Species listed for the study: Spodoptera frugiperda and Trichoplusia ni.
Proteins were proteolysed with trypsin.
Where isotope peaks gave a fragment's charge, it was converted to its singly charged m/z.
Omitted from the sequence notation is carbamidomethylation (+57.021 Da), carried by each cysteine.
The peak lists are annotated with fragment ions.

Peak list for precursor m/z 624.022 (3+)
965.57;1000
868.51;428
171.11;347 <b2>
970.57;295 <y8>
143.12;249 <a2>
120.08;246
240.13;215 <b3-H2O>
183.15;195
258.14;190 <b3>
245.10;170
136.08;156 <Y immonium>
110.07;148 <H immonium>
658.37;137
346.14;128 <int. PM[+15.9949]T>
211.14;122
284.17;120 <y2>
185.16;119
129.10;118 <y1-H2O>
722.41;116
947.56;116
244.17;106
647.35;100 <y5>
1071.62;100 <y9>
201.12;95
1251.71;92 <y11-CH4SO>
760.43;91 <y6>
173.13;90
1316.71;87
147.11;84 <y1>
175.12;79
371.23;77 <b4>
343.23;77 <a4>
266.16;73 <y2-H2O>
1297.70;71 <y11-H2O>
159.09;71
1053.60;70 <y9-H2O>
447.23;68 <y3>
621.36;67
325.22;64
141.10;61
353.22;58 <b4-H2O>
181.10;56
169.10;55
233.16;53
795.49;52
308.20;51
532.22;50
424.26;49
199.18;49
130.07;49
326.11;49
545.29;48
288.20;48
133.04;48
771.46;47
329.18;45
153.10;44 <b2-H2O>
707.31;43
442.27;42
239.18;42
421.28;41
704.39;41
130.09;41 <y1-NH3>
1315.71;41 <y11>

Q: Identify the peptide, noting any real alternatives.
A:
- IGSLIAPM[+15.9949]TPLLSLYHK (confidence 98%)

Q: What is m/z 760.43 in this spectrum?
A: What appears at m/z 760.43 is y6, namely the last 6 residues (LSLYHK), charge 1+.